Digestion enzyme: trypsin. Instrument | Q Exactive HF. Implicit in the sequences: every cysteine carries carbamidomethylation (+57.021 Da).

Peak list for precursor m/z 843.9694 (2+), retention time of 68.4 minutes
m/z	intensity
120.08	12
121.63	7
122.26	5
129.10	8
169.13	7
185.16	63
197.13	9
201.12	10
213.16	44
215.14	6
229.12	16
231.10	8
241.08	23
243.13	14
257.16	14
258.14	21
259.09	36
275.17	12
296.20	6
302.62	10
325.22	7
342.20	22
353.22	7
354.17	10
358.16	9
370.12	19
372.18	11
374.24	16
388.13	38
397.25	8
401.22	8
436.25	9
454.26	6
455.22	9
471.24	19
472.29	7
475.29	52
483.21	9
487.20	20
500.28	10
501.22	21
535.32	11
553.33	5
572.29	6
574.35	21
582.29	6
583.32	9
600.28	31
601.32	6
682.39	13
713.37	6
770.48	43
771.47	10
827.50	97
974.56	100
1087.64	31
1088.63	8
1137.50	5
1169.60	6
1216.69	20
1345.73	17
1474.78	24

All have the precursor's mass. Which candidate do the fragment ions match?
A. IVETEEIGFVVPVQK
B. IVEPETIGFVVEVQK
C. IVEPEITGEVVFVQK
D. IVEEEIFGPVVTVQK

D

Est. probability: 99%
Fragment annotation:
974.56  y9
827.50  y8
185.16  a2
475.29  y4
213.16  b2
770.48  y7
388.13  int(EEE)
259.09  int(EE)
600.28  b5
1087.64  y10
1474.78  y13
241.08  int(EE-H2O)
342.20  b3
574.35  y5
258.14  y2-NH3
501.22  int(EEEI)
487.20  int(VEEE)
1216.69  y11
471.24  b4
370.12  int(EEE-H2O)
1345.73  y12
374.24  y3
229.12  int(VE)
243.13  int(EI)
257.16  y2-H2O
275.17  y2
120.08  imm. F
372.18  int(EEI)
535.32  y10-H2O²⁺
201.12  int(VT)
354.17  int(EEI-H2O)
197.13  int(PV)
358.16  int(VEE)
401.22  int(FGPV)
129.10  y1-H2O
231.10  int(EE-CO)
353.22  int(GPVV)
169.13  int(PV-CO)
296.20  int(PVV)
215.14  int(EI-CO)
582.29  b5-H2O
572.29  a5
713.37  b6